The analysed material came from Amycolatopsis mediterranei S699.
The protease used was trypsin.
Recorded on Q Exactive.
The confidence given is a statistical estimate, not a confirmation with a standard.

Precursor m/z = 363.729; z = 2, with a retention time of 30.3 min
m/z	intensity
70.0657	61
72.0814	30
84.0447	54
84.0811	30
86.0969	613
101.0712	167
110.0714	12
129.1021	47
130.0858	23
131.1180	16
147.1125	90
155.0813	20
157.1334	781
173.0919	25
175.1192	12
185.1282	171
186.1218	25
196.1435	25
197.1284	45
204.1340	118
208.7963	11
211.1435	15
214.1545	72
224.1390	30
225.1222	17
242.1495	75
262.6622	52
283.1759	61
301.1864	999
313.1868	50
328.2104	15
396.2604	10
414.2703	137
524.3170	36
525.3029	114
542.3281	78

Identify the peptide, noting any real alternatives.
ALQIPGK
Reliability: confident, 98%
Other candidates: none found

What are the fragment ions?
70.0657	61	immonium P
72.0814	30	unassigned
84.0447	54	immonium Q-NH3
84.0811	30	immonium K-NH3
86.0969	613	immonium L/I
101.0712	167	immonium Q
110.0714	12	unassigned
129.1021	47	y1-H2O
130.0858	23	y1-NH3
131.1180	16	unassigned
147.1125	90	y1
155.0813	20	PG internal
157.1334	781	a2
173.0919	25	unassigned
175.1192	12	unassigned
185.1282	171	b2
186.1218	25	y2-H2O
196.1435	25	unassigned
197.1284	45	unassigned
204.1340	118	y2
208.7963	11	unassigned
211.1435	15	IP internal
214.1545	72	LQ-CO internal
224.1390	30	unassigned
225.1222	17	unassigned
242.1495	75	LQ internal
262.6622	52	unassigned
283.1759	61	y3-H2O
301.1864	999	y3
313.1868	50	b3
328.2104	15	y6++
396.2604	10	y4-H2O
414.2703	137	y4
524.3170	36	unassigned
525.3029	114	y5-NH3
542.3281	78	y5